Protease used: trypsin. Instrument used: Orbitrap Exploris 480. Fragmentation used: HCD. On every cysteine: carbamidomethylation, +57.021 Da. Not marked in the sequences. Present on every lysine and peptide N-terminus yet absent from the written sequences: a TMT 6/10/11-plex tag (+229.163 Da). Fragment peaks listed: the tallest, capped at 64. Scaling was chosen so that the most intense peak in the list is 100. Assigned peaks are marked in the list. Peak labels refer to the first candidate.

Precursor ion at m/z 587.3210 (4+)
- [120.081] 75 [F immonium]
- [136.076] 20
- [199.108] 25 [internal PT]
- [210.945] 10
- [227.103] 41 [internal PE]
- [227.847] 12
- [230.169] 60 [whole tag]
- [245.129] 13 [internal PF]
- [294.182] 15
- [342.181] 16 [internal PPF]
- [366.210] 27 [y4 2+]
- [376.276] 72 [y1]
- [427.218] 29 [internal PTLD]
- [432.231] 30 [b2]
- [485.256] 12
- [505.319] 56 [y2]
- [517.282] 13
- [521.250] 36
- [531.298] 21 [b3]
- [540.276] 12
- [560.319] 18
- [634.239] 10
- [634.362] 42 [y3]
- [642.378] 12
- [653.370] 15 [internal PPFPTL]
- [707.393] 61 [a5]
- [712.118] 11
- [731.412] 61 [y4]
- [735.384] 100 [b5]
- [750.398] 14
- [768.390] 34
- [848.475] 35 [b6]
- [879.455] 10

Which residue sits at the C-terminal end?
Lysine, i.e. K.

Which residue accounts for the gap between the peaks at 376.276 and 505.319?
The gap equals 129.043 and corresponds to glutamate (E), which has a residue mass of 129.043.

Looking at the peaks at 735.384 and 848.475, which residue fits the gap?
The separation is 113.091, consistent with leucine or isoleucine (L/I) at residue mass 113.084.

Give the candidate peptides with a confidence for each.
SDVGFLPPFPTLDPEEK (prob. 99%)

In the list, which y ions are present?
y1, y2, y3 and y4.